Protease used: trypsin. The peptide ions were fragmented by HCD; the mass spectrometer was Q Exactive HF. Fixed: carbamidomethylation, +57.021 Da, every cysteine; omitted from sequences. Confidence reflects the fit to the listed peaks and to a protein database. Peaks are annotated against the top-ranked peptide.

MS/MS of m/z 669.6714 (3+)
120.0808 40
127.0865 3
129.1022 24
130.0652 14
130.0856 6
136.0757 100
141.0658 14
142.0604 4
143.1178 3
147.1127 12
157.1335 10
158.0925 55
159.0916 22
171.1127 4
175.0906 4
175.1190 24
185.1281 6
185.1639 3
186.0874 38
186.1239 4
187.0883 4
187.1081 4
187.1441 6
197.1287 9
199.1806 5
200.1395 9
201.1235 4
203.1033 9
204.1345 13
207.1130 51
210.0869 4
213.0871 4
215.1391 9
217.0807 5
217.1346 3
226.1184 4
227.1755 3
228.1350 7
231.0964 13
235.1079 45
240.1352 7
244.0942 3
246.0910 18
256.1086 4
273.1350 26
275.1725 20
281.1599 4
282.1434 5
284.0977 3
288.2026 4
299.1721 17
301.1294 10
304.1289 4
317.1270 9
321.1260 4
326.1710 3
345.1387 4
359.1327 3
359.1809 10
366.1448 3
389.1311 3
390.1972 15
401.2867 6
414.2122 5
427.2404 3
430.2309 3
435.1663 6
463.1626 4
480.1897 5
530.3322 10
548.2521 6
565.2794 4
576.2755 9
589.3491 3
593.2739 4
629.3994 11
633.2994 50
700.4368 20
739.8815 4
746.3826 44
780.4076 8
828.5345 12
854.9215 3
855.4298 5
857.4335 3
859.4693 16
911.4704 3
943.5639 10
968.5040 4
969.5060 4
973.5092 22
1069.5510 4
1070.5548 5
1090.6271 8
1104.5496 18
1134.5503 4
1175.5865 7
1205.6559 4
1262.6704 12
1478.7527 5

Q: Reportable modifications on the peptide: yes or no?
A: No, none.

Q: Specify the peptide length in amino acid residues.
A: 18 residues in total.

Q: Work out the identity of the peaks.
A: 175.1190: y1, 288.2026: y2, 401.2867: y3, 530.3322: y4, 629.3994: y5, 700.4368: y6, 828.5345: y7, 943.5639: y8, 1090.6271: y9, 1205.6559: y10, 1262.6704: y11, 1478.7527: y13, 739.8815: y13²⁺, 854.9215: y15²⁺, 911.4704: y16²⁺, 186.0874: b2, 299.1721: b3, 281.1599: b3-H2O, 282.1434: b3-NH3, 158.0925: a2, 389.1311: int SEGD, 120.0808: Imm-F, 187.0883: b2 isotope, 855.4298: y15²⁺ isotope

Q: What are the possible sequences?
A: {"NALTESEGDFDKAVEIIR": "firm, 99%"}

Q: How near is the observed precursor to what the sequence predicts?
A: The theoretical m/z is 669.6725, which gives an error of -1.6 ppm.

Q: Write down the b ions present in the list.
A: b2 and b3.

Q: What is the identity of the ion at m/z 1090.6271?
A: The ion y9 accounts for m/z 1090.6271: the last 9 residues (FDKAVEIIR), charge 1+.